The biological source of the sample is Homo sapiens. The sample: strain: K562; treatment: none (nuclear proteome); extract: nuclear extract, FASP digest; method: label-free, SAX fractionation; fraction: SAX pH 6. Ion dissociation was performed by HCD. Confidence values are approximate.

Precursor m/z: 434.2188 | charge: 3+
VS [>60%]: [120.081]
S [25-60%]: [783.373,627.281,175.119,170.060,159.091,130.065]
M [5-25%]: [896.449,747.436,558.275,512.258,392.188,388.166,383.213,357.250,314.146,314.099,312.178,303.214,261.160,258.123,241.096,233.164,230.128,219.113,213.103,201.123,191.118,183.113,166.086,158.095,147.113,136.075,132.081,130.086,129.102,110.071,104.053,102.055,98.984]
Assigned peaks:
102.055 E immonium
110.071 H immonium
120.081 F immonium
158.095 y1-NH3
159.091 W immonium
175.119 y1
191.118 AF-CO internal
219.113 AF internal
230.128 a2
233.164 FI-CO internal
258.123 b2
261.160 FI internal
312.178 y2
314.146 y5²⁺
383.213 y3
392.188 y7²⁺
512.258 y4
627.281 y5
783.373 y7
896.449 y8
Match: WAFIGVDEAHR
Reliability: moderate
Not ruled out: WAFLGVDEAHR (very weak)
Neutral mass: 1299.635 Da